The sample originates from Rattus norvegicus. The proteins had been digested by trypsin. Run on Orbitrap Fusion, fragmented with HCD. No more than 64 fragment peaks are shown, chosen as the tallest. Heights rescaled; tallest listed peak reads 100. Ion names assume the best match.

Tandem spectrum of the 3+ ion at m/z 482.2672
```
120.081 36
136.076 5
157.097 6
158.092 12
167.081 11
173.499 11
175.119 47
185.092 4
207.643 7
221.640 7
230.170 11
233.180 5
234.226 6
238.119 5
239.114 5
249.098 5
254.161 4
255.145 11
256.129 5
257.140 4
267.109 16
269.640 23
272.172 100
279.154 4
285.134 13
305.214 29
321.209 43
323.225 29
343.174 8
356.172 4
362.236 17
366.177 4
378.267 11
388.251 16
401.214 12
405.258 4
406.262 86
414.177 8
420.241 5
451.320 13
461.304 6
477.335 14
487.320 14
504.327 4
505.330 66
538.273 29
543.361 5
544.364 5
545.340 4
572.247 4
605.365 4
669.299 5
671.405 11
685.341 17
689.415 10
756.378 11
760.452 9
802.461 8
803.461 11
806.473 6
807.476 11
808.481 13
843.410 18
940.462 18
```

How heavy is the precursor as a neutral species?
First m/z − 1.00728, then × 3: 1443.780 Da.

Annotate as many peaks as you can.
  175.119 y1 +R
  272.172 y2 +P
  401.214 y3 +E
  538.273 y4 +H
  269.640 y4 2+
  685.341 y5 +F
  343.174 y5 2+
  756.378 y6 +A
  843.410 y7 +S
  940.462 y8 +P
  406.262 b1 +[TMTpro]-T
  505.330 b2 +V
  689.415 b4 +PS
  760.452 b5 +A
  158.092 y1-NH3
  254.161 y2-H2O
  255.145 y2-NH3
  487.320 b2-H2O
  671.405 b4-H2O
  378.267 a1
  477.335 a2
  157.097 int(PS-CO)
  167.081 int(PS-H2O)
  185.092 int(PS)
  238.119 int(PSA-H2O)
  239.114 int(HE-CO)
  249.098 int(HE-H2O)
  256.129 int(PSA)
  257.140 int(FH-CO)
  267.109 int(HE)
  285.134 int(FH)
  356.172 int(AFH)
  414.177 int(FHE)
  669.299 int(PSAFHE)
  120.081 Imm-F
  305.214 whole tag

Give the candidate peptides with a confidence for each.
[TMTpro]-TVPSAFHEPR
Confidence in the match: 99%